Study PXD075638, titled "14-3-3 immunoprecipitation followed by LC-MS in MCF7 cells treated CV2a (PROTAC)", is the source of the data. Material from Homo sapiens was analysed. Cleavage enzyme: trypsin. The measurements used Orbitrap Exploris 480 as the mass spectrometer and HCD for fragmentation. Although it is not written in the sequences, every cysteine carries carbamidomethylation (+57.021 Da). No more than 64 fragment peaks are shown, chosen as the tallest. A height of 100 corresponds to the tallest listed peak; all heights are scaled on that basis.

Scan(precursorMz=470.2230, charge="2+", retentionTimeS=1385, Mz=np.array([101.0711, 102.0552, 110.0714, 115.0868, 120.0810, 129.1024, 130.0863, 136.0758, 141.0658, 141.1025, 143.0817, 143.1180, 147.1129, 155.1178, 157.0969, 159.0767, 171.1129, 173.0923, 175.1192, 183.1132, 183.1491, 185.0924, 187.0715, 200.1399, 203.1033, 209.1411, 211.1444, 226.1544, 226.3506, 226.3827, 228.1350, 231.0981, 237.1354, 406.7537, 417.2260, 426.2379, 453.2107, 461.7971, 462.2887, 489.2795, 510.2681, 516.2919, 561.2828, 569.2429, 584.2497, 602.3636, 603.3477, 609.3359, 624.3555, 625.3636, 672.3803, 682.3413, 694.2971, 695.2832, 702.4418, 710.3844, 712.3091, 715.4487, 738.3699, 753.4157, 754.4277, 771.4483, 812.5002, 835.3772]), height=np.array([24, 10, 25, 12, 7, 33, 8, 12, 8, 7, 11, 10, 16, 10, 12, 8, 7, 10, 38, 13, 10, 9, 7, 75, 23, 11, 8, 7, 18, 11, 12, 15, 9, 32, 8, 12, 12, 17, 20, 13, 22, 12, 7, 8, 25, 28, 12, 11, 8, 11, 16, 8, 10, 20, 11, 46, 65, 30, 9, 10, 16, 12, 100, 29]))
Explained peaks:
175.1192  y1
453.2107  y3
584.2497  y4
712.3091  y5
228.1350  b2
694.2971  y5-H2O
695.2832  y5-NH3
200.1399  a2
101.0711  Imm-Q
136.0758  Imm-Y
Candidate: NIQMYDR
Confidence: 95%
Modifications: none
Molecular formula: C39H62N12O13S
Precursor mass error: +3.7 ppm
Intensity explained: 26%
Backbone bonds with an ion: 4 of 6
Protein: Reticulocalbin-2 (RCN2, Q14257)
Position in protein: 123-129
Precursor neutral mass: 938.431 Da
Specificity: one end was not made by the enzyme